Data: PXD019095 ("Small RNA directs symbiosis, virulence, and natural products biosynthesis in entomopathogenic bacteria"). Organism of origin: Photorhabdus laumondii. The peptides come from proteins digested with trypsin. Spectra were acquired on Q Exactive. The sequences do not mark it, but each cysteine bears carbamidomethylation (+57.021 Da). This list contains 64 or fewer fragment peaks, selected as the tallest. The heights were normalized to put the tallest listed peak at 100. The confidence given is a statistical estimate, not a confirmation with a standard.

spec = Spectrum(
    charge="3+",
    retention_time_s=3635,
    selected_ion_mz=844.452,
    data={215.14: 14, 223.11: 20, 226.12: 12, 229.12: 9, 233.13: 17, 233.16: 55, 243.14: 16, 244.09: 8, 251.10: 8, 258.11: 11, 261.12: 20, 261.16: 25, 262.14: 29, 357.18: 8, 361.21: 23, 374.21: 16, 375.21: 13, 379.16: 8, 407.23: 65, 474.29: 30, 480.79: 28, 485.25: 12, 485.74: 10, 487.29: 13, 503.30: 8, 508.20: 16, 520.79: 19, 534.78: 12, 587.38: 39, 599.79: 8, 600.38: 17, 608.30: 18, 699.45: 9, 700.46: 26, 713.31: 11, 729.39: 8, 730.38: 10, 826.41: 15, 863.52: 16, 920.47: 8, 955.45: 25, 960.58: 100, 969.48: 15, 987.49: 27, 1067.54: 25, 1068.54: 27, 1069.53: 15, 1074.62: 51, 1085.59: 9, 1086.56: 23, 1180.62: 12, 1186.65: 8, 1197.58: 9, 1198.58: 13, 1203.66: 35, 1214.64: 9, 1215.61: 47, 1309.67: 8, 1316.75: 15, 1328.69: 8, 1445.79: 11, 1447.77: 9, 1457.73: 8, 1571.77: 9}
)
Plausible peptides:
- FINKPENGSVELENPYILLVDK, probability 99%
PTMs: none
Chemical formula: C116H183N27O36
Monoisotopic mass: 2530.3319 Da
Taxon: Photorhabdus laumondii
Peptide ends: one end was not made by the enzyme
Peak annotations: 960.58 = y(8); 233.16 = a(2); 1074.62 = y(9); 1215.61 = b(11); 587.38 = y(5); 1203.66 = y(10); 474.29 = y(4); 262.14 = y(2); 480.79 = y(8)(2+); 1068.54 = b(10)-H2O; 987.49 = b(9); 700.46 = y(6); 261.16 = b(2); 361.21 = y(3); 1086.56 = b(10); 261.12 = int PY; 608.30 = b(11)(2+); 600.38 = int PYILL; 233.13 = int PY-CO; 863.52 = y(7); 243.14 = int NK; 374.21 = int PYI; 969.48 = b(9)-H2O; 826.41 = b(7)-NH3; 1316.75 = y(11); 1069.53 = b(10)-NH3; 375.21 = b(3); 1198.58 = b(11)-NH3; 487.29 = int PYIL; 485.25 = b(9)-H2O(2+); 534.78 = b(10)-H2O(2+); 1445.79 = y(12); 485.74 = b(9)-H2O(2+) M+1; 229.12 = int VE; 1571.77 = b(14); 699.45 = int PYILLV; 1197.58 = b(11)-H2O; 357.18 = int LEN; 1328.69 = b(12); 1457.73 = b(13); 729.39 = b(6); 244.09 = int EN; 503.30 = b(4); 1186.65 = y(10)-NH3; 599.79 = b(11)-NH3(2+)